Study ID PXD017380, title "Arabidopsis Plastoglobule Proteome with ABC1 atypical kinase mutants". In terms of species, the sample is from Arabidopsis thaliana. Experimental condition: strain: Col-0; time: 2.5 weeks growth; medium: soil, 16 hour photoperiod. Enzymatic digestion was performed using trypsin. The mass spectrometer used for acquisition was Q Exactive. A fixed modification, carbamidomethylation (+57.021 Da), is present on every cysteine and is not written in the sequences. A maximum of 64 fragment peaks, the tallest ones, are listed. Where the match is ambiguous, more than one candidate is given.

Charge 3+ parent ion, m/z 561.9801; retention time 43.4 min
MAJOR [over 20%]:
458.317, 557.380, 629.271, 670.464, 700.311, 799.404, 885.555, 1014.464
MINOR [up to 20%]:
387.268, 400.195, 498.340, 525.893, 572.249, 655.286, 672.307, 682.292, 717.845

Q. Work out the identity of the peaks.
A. y3 = 387.268 | b8^2+ = 400.195 | y4 = 458.317 | y5 = 557.380 | b5 = 572.249 | b6 = 629.271 | y6 = 670.464 | b7-H2O = 682.292 | b7 = 700.311 | y8 = 885.555 | b10 = 1014.464

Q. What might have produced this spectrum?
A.
1. HESAFGAVSQLVAVLR - very high, 99%

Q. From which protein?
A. Protein CELLULOSE SYNTHASE INTERACTIVE 1 (CSI1, F4IIM1), residues 1277 to 1292 (not unique: other genes encoding it, 2).